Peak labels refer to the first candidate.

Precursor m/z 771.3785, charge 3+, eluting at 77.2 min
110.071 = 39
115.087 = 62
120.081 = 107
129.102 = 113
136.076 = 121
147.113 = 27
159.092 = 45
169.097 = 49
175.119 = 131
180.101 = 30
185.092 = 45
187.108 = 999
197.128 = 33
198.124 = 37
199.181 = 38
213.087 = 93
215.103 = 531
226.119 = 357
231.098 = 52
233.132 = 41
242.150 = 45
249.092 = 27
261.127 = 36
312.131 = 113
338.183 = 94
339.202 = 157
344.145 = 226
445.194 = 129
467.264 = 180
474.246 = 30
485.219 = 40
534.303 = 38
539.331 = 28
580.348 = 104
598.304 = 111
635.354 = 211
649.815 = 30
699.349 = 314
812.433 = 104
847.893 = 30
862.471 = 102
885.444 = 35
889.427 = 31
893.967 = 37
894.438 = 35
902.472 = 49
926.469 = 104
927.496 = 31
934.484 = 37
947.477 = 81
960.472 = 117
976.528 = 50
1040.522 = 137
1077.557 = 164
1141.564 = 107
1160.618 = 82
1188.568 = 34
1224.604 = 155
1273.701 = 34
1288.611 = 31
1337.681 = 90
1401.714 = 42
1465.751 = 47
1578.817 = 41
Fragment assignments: y1 +R at 175.119 | y2 +Y at 338.183 | y3 +M[+15.9949] at 485.219 | y4 +L at 598.304 | y5 +T at 699.349 | y6 +L at 812.433 | y7 +N at 926.469 | y8 +N at 1040.522 | y9 +T at 1141.564 | y10 +M[+15.9949] at 1288.611 | y15^2+ at 934.484 | b2 +DV at 215.103 | b3 +E at 344.145 | b4 +T at 445.194 | y4-64 at 534.303 | y5-64 at 635.354 | y8-64 at 976.528 | y10-64 at 1224.604 | y12-64 at 1465.751 | y15-64^2+ at 902.472 | a2 at 187.108 | internal-PQ-28 at 198.124 | internal-ET-18 at 213.087 | internal-PQ at 226.119 | internal-ET at 231.098 | internal-IM[+15.9949]-28 at 233.132 | internal-QL at 242.150 | internal-M[+15.9949]T at 249.092 | internal-IM[+15.9949] at 261.127 | internal-PQL at 339.202 | internal-PQLQ at 467.264 | internal-PQLQI at 580.348 | imm Y at 136.076
Rank 1: DVETPQLQIM[+15.9949]TNNLTLM[+15.9949]YR
Confidence: 0.99
Calculated mass: 2311.1188 Da; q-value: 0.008; Protein's organism: Solanum lycopersicum; Precursor neutral mass: 2311.114 Da

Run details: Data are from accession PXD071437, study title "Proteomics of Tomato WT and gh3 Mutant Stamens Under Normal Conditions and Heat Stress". The biological source of the sample is Solanum lycopersicum. Recorded for this sample: strain: Micro-Tom; material: stamens from 10 mm floral buds. Digestion of the proteins employed trypsin. The instrument used was Q Exactive.